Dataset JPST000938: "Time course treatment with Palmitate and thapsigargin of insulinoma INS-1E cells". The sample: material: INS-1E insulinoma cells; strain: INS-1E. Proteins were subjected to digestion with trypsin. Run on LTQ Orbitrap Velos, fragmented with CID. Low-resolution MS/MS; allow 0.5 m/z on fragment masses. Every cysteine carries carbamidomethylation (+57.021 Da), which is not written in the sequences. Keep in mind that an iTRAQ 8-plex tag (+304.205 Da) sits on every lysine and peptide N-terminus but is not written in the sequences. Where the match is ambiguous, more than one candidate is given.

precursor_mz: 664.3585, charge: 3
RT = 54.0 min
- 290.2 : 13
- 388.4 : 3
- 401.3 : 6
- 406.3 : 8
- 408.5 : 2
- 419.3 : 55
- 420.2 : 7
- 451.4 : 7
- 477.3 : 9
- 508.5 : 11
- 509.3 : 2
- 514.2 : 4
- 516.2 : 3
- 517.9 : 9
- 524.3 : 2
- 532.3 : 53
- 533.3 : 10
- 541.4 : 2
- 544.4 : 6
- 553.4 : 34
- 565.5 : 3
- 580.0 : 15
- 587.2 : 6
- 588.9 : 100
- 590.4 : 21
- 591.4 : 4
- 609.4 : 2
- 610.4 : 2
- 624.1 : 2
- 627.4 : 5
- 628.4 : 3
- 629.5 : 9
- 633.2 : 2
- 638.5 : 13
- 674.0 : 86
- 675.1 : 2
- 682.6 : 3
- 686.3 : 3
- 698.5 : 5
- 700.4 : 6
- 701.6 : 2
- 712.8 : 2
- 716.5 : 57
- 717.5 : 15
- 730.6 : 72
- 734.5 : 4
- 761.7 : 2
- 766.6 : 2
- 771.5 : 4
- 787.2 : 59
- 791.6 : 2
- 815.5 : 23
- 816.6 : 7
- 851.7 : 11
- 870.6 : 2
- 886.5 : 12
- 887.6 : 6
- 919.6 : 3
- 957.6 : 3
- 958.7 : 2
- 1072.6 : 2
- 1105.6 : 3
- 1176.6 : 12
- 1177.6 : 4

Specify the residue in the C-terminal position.
Arginine (R).

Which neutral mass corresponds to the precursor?
M = (m/z − 1.00728) × 3 = 1990.054 Da.

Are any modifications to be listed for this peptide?
No, nothing to report.

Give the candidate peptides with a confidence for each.
TALGSGQDAAVALLEDR
Confidence: almost certain, 99%

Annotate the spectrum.
290.2 [y2], 419.3 [y3], 532.3 [y4], 716.5 [y6], 815.5 [y7], 886.5 [y8], 957.6 [y9], 1072.6 [y10], 406.3 [b1], 477.3 [b2], 590.4 [b3], 734.5 [b5], 791.6 [b6], 919.6 [b7], 517.9 [b8^2], 1105.6 [b9], 553.4 [b9^2], 1176.6 [b10], 588.9 [b10^2], 638.5 [b11^2], 674.0 [b12^2], 730.6 [b13^2], 787.2 [b14^2], 851.7 [b15^2], 401.3 [y3-H2O], 627.4 [y5-H2O], 698.5 [y6-H2O], 544.4 [b9-H2O^2], 580.0 [b10-H2O^2], 420.2 [y3 isotope], 533.3 [y4 isotope], 591.4 [b3 isotope], 717.5 [y6 isotope], 816.6 [y7 isotope], 887.6 [y8 isotope], 958.7 [y9 isotope], 1177.6 [b10 isotope]

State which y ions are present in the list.
y2, y3, y4, y6, y7, y8, y9 and y10.

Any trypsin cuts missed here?
There are none.

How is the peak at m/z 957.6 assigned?
The peak at m/z 957.6 comes from y9, that is, the last 9 residues (AAVALLEDR), charge 1+.

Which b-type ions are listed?
b1, b2, b3, b5, b6, b7, b8, b9, b10, b11, b12, b13, b14 and b15.